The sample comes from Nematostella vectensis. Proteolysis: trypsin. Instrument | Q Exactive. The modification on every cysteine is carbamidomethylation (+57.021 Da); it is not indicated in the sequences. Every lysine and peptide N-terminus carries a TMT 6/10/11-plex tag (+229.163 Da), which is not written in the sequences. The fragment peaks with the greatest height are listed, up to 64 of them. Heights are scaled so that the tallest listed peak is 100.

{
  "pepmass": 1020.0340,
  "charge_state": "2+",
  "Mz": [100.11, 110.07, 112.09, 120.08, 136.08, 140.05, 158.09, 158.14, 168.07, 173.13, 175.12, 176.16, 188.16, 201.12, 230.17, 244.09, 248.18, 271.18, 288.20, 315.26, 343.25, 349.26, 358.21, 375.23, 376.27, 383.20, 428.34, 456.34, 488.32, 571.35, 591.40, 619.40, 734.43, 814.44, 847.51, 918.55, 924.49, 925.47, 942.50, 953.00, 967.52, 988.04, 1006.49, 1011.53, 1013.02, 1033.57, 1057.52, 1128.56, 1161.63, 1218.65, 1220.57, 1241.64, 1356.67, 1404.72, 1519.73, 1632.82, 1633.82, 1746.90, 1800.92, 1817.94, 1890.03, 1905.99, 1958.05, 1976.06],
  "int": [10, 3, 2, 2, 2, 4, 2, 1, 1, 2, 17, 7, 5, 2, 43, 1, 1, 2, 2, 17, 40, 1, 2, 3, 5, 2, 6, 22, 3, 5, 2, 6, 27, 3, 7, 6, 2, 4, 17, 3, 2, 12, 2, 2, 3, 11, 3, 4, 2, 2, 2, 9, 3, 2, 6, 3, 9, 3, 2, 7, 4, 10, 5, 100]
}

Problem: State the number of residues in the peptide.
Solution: Number of residues: 16.

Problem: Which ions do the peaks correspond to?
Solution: y1+ 175.12; y2+ 288.20; y3+ 375.23; y4+ 488.32; y9+ 1006.49; b1+ 343.25; b2+ 456.34; b3+ 619.40; b4+ 734.43; b5+ 847.51; b6+ 918.55; b7+ 1033.57; b8+ 1161.63; b9+ 1218.65; b11+ 1404.72; y1-NH3+ 158.09; y2-NH3+ 271.18; y3-NH3+ 358.21; y5-CH4SO+ 571.35; y8-CH4SO+ 814.44; y9-CH4SO+ 942.50; y10-CH4SO+ 1057.52; y11-CH4SO+ 1128.56; y12-CH4SO+ 1241.64; y13-CH4SO+ 1356.67; y14-CH4SO+ 1519.73; y15-CH4SO+ 1632.82; a1+ 315.26; a2+ 428.34; a3+ 591.40; precursor-CH4SO++ 988.04; precursor-NH3++ 1011.53; int(GGE) 244.09; Imm-R-NH3 112.09; Imm-Y 136.08; intact tag 230.17

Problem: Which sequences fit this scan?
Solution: {"LIYDLADQGGEM(ox)LSLR": "99%"}

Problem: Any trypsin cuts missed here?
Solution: None present.

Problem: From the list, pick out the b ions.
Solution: b1, b2, b3, b4, b5, b6, b7, b8, b9 and b11.

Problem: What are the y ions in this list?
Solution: y1, y2, y3, y4 and y9.